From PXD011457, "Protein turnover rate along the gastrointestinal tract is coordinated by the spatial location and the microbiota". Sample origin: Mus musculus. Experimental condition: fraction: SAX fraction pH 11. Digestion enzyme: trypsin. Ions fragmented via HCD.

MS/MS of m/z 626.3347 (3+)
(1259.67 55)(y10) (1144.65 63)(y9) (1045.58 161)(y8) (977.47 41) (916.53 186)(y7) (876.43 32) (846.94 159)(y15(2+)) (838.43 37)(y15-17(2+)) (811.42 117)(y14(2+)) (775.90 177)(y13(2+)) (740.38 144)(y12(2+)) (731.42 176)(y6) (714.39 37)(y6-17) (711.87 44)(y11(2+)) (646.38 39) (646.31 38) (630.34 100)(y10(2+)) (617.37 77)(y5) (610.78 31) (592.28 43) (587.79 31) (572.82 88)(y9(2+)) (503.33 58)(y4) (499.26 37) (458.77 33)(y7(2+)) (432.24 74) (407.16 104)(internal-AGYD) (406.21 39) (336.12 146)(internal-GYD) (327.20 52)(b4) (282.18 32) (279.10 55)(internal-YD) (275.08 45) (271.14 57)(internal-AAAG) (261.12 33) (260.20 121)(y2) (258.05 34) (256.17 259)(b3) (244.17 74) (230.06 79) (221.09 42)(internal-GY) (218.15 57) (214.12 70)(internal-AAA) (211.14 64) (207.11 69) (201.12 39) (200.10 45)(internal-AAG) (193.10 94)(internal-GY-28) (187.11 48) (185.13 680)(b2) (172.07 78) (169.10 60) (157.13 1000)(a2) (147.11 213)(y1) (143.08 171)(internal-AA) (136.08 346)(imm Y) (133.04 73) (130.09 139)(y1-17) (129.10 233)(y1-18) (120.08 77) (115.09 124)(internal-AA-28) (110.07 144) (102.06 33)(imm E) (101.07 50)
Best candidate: ALAAAGYDVEK(+57.02)NNSRIK (confidence 90%)
Molecular formula: C80H133N25O27; Intensity explained: 80%; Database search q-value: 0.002; Precursor neutral mass: 1875.982 Da; Residues the ladder does not order: A1-L2, S14-R15